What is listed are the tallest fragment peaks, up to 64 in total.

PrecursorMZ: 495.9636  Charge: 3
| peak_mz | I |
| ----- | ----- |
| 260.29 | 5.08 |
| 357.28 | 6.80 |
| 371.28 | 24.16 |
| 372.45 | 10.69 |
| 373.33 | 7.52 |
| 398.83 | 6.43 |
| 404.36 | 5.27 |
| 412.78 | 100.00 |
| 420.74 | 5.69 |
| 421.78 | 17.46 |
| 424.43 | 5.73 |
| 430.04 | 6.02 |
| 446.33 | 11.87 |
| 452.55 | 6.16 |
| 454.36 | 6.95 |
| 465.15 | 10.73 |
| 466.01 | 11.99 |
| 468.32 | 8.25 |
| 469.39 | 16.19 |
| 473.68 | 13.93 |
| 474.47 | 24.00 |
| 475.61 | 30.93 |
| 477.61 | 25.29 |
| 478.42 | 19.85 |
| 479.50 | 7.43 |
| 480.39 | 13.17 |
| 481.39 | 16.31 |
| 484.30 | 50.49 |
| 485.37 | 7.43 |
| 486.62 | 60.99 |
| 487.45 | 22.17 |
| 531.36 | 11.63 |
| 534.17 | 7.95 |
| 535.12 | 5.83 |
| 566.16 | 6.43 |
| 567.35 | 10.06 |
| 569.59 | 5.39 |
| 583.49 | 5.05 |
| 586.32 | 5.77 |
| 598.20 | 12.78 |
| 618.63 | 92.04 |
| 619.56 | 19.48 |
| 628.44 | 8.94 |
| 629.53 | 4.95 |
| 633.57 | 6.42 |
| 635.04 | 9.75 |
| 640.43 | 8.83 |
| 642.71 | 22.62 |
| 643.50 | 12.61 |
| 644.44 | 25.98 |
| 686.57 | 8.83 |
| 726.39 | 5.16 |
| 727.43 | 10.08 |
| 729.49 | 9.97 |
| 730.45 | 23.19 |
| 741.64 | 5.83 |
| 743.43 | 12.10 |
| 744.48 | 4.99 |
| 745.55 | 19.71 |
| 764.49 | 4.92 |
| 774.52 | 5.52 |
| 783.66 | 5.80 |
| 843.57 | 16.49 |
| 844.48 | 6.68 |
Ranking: {"(+43.01)-RVKSNLTLEAIAK": "65%", "RVK(+43.01)SNLTLEAIAK": "5%"}
Too few site-determining ions to place the modification firmly.
Neutral mass: 1484.869 Da
Peak annotations (first sequence):
ion	m/z
b7-H2O^2	412.78
y9^2	486.62
y6	644.44
b6^2	371.28
y7	745.55
b7^2	421.78
b8-H2O^2	469.39
y5	531.36
b11^2 or y12-H2O^2	635.04
b5	628.44
b6	741.64

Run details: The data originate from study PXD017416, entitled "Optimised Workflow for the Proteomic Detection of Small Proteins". Biological source: Bacillus subtilis subsp. subtilis str. 168. Conditions of this sample: strain: 168 trp+; material: cells; extract: Lys-C digest; method: LTQ Orbitrap Elite, CID. Fragmentation used: CID. Fragment masses are of low resolution, good to about 0.5 m/z.